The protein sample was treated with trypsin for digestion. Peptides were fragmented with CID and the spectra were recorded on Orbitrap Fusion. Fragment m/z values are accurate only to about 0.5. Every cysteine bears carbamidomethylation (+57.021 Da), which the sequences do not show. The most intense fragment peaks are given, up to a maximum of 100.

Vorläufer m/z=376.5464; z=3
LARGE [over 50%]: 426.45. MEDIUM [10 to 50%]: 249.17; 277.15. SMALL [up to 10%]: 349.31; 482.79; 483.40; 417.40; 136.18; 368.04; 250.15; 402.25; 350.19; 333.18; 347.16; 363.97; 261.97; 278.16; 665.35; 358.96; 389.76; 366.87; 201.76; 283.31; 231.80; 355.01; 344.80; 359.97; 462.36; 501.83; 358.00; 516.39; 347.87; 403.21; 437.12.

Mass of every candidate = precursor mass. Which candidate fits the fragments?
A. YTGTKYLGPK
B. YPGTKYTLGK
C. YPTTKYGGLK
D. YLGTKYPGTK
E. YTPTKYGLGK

D, i.e. YLGTKYPGTK. b and y ions matched in the spectrum: 2 for A, 3 for B, 3 for C, 8 for D and 4 for E.

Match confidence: near certain
Peak annotations: 249.17 a2, 277.15 b2, 347.16 y6^2, 363.97 b6^2, 402.25 y4, 403.21 y4 13C, 426.45 y8^2